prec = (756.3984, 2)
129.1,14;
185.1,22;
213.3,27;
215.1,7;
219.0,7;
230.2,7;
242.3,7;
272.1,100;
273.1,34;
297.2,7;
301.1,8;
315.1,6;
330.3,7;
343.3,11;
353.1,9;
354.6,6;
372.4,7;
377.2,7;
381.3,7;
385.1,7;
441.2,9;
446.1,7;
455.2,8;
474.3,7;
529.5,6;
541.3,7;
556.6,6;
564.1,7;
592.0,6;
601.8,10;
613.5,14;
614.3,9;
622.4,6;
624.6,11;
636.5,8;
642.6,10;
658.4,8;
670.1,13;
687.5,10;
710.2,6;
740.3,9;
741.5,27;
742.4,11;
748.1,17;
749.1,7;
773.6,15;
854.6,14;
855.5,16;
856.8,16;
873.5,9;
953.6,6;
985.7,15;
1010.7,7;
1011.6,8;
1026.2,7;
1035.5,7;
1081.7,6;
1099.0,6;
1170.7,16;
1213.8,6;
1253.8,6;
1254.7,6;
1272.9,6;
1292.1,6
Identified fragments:
- y2, 272.1
- y5, 613.5
- y6, 741.5
- y7, 854.6
- y8, 953.6
- y9, 1010.7
- y10, 1081.7
- b2, 213.3
- b7, 658.4
- a2, 185.1
- a5, 474.3
- y6+i, 742.4
ID: LVMSAGVIQPEDPR
Assignment confidence: near certain
Runners-up: none close
Mods: none | Theoretical neutral mass: 1510.7814 Da | Mass error: +0.6 ppm | Matched intensity: 34% | Bond coverage: 8 of 13 | Neutral mass: 1510.782 Da

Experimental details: Organism of origin: Methylorubrum extorquens PA1. Sample details: strain: PA1; material: bacterial cells; setting: in planta (Arabidopsis thaliana phyllosphere). Protease for the digest: trypsin. Fragmentation: HCD; instrument: Orbitrap Fusion. Fragment m/z values are accurate only to about 0.5.